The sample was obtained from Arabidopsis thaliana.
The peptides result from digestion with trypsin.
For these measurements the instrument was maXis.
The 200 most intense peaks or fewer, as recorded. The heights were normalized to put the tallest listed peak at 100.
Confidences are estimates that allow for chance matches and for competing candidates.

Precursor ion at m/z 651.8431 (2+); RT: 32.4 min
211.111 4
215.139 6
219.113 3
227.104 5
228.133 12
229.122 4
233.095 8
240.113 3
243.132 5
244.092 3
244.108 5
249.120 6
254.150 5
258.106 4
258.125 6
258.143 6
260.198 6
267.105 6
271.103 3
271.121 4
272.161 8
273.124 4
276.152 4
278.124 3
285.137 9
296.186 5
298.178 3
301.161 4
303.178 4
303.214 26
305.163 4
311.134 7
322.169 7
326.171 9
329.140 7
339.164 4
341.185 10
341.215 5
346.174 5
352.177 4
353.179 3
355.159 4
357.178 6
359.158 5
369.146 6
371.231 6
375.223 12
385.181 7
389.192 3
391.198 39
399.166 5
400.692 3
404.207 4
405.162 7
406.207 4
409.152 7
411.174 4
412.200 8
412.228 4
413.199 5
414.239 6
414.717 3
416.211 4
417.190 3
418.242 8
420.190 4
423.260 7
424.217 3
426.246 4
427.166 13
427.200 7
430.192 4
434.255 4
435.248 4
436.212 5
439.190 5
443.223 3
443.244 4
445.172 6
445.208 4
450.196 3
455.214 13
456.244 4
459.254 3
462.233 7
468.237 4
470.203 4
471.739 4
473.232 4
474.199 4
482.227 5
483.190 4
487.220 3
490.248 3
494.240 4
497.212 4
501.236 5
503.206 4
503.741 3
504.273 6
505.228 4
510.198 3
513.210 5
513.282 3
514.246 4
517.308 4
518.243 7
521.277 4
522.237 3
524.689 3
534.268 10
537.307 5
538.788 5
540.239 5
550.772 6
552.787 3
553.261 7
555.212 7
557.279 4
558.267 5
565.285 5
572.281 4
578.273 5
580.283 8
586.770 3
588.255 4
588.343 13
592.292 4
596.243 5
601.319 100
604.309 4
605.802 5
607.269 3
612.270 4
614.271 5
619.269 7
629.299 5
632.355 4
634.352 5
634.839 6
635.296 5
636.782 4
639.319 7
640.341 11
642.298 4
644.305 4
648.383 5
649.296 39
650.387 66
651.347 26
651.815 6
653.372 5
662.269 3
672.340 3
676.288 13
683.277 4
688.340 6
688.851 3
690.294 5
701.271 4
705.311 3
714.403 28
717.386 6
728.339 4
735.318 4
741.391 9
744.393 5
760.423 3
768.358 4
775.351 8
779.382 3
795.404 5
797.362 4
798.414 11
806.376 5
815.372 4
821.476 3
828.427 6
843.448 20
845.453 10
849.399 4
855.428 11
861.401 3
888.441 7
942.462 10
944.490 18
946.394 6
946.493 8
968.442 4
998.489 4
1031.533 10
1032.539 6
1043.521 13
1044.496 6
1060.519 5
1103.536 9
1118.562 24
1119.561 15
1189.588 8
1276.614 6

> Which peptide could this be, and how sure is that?
LASSTELPEVEK [99%]

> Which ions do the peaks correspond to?
276.152 y2+
375.223 y3+
504.273 y4+
601.319 y5+
714.403 y6+
843.448 y7+
944.490 y8+
1031.533 y9+
1118.562 y10+
1189.588 y11+
272.161 b3+
258.143 y2-H2O+
550.772 y10-H2O++
254.150 b3-H2O+
341.185 b4-H2O+
326.171 internal PEV
405.162 internal SSTE
455.214 internal PEVE
1032.539 y9+ isotope
1119.561 y10+ isotope

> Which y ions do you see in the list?
y2, y3, y4, y5, y6, y7, y8, y9, y10 and y11.

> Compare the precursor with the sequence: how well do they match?
Calculated m/z 651.8430 implies an error of +0.1 ppm.